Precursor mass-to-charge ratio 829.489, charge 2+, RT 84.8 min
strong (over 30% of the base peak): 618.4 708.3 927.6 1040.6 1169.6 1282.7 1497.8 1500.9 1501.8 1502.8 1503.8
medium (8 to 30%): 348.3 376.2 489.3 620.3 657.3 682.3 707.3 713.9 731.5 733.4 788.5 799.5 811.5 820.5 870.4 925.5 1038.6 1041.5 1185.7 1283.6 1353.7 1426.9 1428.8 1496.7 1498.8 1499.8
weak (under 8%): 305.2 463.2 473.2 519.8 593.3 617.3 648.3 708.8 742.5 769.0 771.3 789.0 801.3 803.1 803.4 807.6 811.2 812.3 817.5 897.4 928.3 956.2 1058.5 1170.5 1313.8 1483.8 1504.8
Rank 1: (+304.21)-AIEIGHIFQLGR
Match confidence: 0.99
Modifications: a TMTpro tag on the N-terminus | Chemical formula: C70[13C]7H125N19[15N]2O19 | Monoisotopic mass: 1656.9636 Da | Bond coverage: 11 of 11 | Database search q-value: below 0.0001 | Source protein: Proline--tRNA ligase (proS, A0ABY3WHG0) | Protein positions: 408-419 | Taxon: Streptomyces formicae
Peaks accounted for:
473.2: y_4
620.3: y_5
733.4: y_6
870.4: y_7
927.6: y_8
1040.6: y_9
1169.6: y_10
1282.7: y_11
376.2: b_1
489.3: b_2
618.4: b_3
731.5: b_4
788.5: b_5
925.5: b_6
1038.6: b_7
519.8: b_7++
1185.7: b_8
593.3: b_8++
1313.8: b_9
657.3: b_9++
1426.9: b_10
713.9: b_10++
1483.8: b_11
742.5: b_11++
348.3: a_1
820.5: prec-H2O++
1041.5: y_9 M+1
1170.5: y_10 M+1
1283.6: y_11 M+1

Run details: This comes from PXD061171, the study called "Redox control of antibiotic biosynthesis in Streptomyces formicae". Material from Streptomyces formicae was analysed. Recorded for this sample: material: whole-cell biomass; medium: SFM agar; time: 5 days growth. Peptides were generated by digestion with trypsin. Precursors were fragmented using CID; instrument: Orbitrap Eclipse. Fragments were measured at unit resolution, so match them within 0.5 m/z.